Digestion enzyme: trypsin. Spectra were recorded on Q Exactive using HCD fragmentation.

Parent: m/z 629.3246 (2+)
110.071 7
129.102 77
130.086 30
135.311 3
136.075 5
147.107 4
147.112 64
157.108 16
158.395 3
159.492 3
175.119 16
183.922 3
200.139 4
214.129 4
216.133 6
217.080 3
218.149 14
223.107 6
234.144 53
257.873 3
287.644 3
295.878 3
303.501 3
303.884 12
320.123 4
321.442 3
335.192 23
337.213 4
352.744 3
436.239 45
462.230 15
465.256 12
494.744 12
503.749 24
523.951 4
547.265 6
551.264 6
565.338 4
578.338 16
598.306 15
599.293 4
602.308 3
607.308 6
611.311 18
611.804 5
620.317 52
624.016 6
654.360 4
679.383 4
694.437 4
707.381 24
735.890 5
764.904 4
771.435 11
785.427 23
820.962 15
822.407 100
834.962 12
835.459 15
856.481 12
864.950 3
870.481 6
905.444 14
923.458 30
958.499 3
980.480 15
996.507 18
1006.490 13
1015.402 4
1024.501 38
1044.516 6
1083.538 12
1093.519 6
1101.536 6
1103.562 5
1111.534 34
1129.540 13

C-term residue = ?
Lysine, i.e. K.

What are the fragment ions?
129.102 (y1-H2O) | 130.086 (y1-NH3) | 147.112 (y1) | 214.129 (b2) | 216.133 (y2-H2O) | 217.080 (int. DT) | 234.144 (y2) | 335.192 (y3) | 436.239 (y4) | 462.230 (b9^2) | 465.256 (b5) | 503.749 (b10-H2O^2) | 547.265 (b11-H2O^2) | 551.264 (y5) | 578.338 (b6) | 620.317 (p-H2O^2) | 679.383 (a7) | 707.381 (b7) | 822.407 (b8) | 905.444 (b9-H2O) | 923.458 (b9) | 996.507 (a10) | 1006.490 (b10-H2O) | 1024.501 (b10) | 1044.516 (y10) | 1083.538 (y11-H2O) | 1093.519 (b11-H2O) | 1101.536 (y11) | 1111.534 (b11)

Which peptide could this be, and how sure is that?
1. RGPPGLEDTTSK (near certain)

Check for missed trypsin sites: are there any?
Uncut after R1; total 1.

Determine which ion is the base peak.
The ion b8 gives the peak at m/z 822.407; it corresponds to the first 8 residues (RGPPGLED), charge 1+.